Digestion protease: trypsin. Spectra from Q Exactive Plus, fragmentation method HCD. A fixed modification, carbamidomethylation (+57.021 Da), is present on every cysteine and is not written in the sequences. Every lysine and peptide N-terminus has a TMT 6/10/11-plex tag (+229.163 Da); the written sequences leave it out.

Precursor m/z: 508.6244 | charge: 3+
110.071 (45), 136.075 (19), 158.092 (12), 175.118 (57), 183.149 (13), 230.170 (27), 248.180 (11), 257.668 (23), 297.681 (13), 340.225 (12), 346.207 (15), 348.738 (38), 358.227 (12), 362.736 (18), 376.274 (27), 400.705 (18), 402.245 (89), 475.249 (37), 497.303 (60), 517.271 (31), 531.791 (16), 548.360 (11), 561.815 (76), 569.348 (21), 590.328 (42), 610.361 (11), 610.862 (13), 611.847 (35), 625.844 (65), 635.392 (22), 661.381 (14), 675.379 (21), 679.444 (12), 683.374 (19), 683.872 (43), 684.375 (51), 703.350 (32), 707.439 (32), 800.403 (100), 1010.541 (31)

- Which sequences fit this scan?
  QRPIPWDGAVR (confident)

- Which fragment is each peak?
  800.403 y7 | 402.245 y4 | 561.815 b7²⁺ | 625.844 b9²⁺ | 497.303 b2-NH3 | 175.118 y1 | 590.328 b8²⁺ | 707.439 b4-NH3 | 703.350 y6 | 517.271 y5 | 1010.541 y9 | 230.170 cleaved tag | 257.668 b2²⁺ | 675.379 b10²⁺ | 362.736 b4²⁺ | 400.705 y7²⁺ | 297.681 b3-NH3²⁺ | 158.092 y1-NH3 | 358.227 b1

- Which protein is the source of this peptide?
  Acylphosphatase-like domain-containing protein (CTHT_0009720, G0S0E4, Chaetomium thermophilum), residues 18 to 28.

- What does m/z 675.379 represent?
  The m/z 675.379 peak is b10²⁺, meaning the first 10 residues (QRPIPWDGAV), charge 2+.

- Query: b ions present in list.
  b1, b2, b4, b7, b8, b9 and b10.